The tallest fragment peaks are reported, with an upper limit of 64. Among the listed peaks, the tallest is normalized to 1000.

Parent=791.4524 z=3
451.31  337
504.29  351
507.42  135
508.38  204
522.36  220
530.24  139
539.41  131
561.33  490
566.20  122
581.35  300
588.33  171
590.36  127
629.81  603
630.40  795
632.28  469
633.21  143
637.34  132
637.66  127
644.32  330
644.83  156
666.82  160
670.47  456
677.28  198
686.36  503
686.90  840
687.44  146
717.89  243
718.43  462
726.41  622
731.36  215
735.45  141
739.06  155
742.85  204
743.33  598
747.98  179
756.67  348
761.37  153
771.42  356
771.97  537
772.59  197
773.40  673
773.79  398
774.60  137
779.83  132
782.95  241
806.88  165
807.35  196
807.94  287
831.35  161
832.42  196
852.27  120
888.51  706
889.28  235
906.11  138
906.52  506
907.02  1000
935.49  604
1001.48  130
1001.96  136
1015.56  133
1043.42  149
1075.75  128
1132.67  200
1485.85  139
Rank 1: (tmtpro)-GAGDLLTVVGALLGAQAGESLR (confidence 90%)
Molecular formula: C97[13C]7H179N27[15N]2O33
Calculated monoisotopic mass: 2371.3396 Da
Intensity explained: 36%
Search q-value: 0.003
Protein's organism: Streptomyces formicae
Neutral mass: 2371.335 Da
Fragment assignments: 907.02: b17^2, 686.90: b12^2, 888.51: y9, 935.49: b18^2, 629.81: b11^2, 561.33: y5, 632.28: y6, 718.43: b5, 771.42: y16^2 or b14^2, 504.29: y4, 742.85: b13^2, 807.35: b15^2, 831.35: y8, 1043.42: b20^2, 633.21: y6+i, 1001.48: y10

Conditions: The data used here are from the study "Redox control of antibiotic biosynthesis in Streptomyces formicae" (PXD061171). Source species: Streptomyces formicae. The sample was digested using trypsin. Setup: Orbitrap Eclipse, CID. The fragment scans are low resolution (about ±0.5 m/z).